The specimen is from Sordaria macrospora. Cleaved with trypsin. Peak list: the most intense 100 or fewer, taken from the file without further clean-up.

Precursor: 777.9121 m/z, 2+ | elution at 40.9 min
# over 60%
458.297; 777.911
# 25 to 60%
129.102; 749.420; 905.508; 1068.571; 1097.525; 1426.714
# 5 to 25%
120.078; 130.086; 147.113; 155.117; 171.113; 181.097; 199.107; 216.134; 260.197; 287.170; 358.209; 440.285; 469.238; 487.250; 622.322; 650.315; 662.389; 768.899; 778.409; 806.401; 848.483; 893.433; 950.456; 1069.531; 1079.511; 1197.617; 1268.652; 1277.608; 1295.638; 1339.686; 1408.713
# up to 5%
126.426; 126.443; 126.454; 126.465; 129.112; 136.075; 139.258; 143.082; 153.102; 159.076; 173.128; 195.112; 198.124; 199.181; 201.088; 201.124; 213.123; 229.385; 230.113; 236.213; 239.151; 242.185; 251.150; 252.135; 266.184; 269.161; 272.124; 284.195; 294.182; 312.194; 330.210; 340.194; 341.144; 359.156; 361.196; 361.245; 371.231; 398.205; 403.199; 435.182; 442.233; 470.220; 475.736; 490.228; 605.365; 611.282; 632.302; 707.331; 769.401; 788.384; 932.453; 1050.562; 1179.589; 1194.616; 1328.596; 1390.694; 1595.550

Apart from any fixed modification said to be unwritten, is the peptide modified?
Nope.

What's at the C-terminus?
It is lysine (K).

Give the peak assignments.
- 120.078: F immonium
- 129.102: y1-H2O
- 130.086: y1-NH3
- 136.075: Y immonium
- 143.082: internal AA
- 147.113: y1
- 159.076: internal SA
- 198.124: b2-H2O
- 199.107: b2-NH3
- 201.088: internal AE
- 216.134: b2
- 230.113: internal SAA
- 242.185: y2-H2O
- 260.197: y2
- 269.161: b3-H2O
- 272.124: internal AAE
- 287.170: b3
- 294.182: internal PTI-H2O
- 312.194: internal PTI
- 340.194: b4-H2O
- 358.209: b4
- 359.156: internal SAAE
- 361.245: y3
- 403.199: internal GFPT
- 440.285: y4-H2O
- 458.297: y4
- 469.238: b5-H2O
- 470.220: b5-NH3
- 475.736: b10²⁺
- 487.250: b5
- 605.365: y5
- 622.322: a6
- 632.302: b6-H2O
- 650.315: b6
- 662.389: y6
- 707.331: b7
- 749.420: y7
- 768.899: prec-H2O²⁺
- 769.401: prec-H2O²⁺ 13C
- 777.911: prec²⁺
- 778.409: a8
- 788.384: b8-H2O
- 806.401: b8
- 848.483: y8
- 893.433: b9
- 905.508: y9
- 932.453: b10-H2O
- 950.456: b10
- 1050.562: y10-H2O
- 1068.571: y10
- 1069.531: a11
- 1079.511: b11-H2O
- 1097.525: b11
- 1179.589: y11-H2O
- 1197.617: y11
- 1268.652: y12
- 1277.608: b13-H2O
- 1295.638: b13
- 1339.686: y13
- 1390.694: b14-H2O
- 1408.713: b14
- 1426.714: y14

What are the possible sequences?
  KSAAEYGVSGFPTIK	very high, 99%

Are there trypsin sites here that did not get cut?
Missed after K1; count 1.

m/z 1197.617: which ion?
The peak at m/z 1197.617 belongs to y11, i.e. the last 11 residues (EYGVSGFPTIK), charge 1+.

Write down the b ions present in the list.
b2, b3, b4, b5, b6, b7, b8, b9, b10, b11, b13 and b14.

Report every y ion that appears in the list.
y1, y2, y3, y4, y5, y6, y7, y8, y9, y10, y11, y12, y13 and y14.